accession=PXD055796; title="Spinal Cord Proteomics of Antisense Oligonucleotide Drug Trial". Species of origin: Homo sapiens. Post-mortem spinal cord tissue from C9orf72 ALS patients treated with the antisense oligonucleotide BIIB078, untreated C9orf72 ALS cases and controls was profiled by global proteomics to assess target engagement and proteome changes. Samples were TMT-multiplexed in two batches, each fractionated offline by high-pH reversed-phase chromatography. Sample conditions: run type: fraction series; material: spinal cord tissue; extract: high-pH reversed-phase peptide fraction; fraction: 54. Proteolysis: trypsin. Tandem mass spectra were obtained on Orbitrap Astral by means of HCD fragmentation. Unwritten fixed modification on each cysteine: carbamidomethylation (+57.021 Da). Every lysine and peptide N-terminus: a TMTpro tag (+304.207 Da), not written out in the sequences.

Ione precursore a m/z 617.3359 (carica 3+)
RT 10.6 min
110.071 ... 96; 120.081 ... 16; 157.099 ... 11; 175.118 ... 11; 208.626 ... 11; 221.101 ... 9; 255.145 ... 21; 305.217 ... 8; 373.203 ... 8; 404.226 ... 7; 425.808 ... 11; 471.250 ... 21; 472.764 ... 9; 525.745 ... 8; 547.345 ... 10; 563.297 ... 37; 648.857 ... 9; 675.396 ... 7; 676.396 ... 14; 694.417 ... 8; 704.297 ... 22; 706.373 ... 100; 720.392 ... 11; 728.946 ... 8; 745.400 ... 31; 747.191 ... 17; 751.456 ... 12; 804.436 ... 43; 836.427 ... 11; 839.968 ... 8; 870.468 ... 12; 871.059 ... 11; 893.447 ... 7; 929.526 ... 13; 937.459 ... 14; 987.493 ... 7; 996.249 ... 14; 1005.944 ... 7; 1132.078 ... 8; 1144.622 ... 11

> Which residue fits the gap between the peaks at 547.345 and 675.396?
The spacing of 128.051 matches glutamine (Q), whose residue mass is 128.059.

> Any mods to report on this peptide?
No, there is none to report.

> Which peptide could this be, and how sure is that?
{"LEQEHLLEDIAHV": "firm"}

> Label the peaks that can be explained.
706.373 [b(9)++]; 110.071 [immonium H]; 804.436 [b(4)]; 255.145 [y(2)]; 471.250 [b(5)++]; 547.345 [b(2)]; 648.857 [b(8)++]; 675.396 [b(3)]

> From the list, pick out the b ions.
b2, b3, b4, b5, b8 and b9.

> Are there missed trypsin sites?
The peptide contains none.

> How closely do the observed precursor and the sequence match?
theoretical_mz=617.3375; error=-2.6 ppm.

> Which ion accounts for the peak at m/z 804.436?
At m/z 804.436 the ion is b(4), which denotes the first 4 residues (LEQE), charge 1+.